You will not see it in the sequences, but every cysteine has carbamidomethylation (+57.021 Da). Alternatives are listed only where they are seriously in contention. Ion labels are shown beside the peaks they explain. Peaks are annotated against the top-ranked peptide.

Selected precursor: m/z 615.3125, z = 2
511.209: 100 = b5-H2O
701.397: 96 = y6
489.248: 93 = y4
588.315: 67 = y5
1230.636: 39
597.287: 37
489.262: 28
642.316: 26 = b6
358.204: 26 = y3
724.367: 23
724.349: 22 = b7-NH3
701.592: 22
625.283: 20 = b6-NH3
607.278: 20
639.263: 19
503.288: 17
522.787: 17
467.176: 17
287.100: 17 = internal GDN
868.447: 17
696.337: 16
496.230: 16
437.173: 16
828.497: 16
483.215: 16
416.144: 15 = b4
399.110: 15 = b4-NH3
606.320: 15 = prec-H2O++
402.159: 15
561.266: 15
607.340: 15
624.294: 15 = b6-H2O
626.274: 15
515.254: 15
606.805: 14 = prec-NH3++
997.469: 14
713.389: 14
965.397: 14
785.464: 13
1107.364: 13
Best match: EGDNLLVMPNK, 99%
Chemical formula: C52H88N14O18S
Monoisotopic mass: 1228.6122 Da
Mass error: -1.4 ppm
Matched intensity: 53%
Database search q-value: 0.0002
Order taken from the database: E1-N4, P9-K11

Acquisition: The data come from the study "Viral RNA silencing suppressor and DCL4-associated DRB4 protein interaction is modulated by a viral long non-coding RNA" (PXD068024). Sample origin: Nicotiana benthamiana. Agroinfiltrated leaves; biotin 200 µM for 6 h; RIPA lysis, desalting, streptavidin bead enrichment, on-bead trypsin digestion; nanoElute 2 with timsTOF Pro 2, DDA. Anti-Flag immunoprecipitation runs on Q Exactive Plus. Sample details: material: leaf; treatment: TurboID-EYFP-p14 (bait); extract: streptavidin enrichment of biotinylated proteins; dose: 200 µM biotin; time: 40 h post-infiltration plus 6 h biotin; method: timsTOF Pro 2, DDA. Digestion of the proteins employed trypsin.